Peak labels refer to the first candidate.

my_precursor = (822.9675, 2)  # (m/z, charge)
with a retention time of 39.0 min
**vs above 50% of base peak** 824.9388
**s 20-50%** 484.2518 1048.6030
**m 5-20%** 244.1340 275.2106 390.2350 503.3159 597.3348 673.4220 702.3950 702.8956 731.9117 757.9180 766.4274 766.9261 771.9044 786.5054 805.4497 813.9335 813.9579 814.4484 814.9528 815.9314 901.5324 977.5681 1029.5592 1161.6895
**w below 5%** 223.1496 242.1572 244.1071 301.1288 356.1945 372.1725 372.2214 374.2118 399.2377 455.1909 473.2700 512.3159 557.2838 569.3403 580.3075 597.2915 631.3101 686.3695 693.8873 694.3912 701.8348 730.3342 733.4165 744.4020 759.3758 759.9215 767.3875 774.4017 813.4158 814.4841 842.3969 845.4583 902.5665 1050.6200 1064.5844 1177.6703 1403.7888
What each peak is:
1048.6030,y9
484.2518,b4
757.9180,y13-17^2+
702.8956,y12^2+ 13C
814.9528,prec-17^2+ 13C
814.4484,prec-17^2+
1161.6895,y10
673.4220,y6
503.3159,y4
702.3950,y12^2+
597.3348,b5
786.5054,y7
390.2350,y3
766.9261,y13^2+ 13C
813.9579,prec-18^2+
766.4274,y13^2+
275.2106,y2
901.5324,y8
569.3403,a5
356.1945,b3
1403.7888,y12
694.3912,y12-17^2+ 13C
693.8873,y12-17^2+
580.3075,b5-17
842.3969,b7-17
372.2214,y3-18
744.4020,b6
Candidate: IQNQLFDLGIIDKK
Confidence: confident, 99%
Chemical formula: C75H125N19O22
Bonds covered: 11 of 13
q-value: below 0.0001

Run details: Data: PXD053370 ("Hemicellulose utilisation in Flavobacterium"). Sample from Flavobacterium sp. F52. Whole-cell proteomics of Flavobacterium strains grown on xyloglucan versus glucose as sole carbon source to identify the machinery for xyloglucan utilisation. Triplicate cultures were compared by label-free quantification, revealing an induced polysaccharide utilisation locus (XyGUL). Conditions of this sample: strain: DSM2064 (UW101); material: whole cells; medium: minimal A medium with xyloglucan. The sample was digested using trypsin. Measurements were performed with Orbitrap Fusion as the instrument.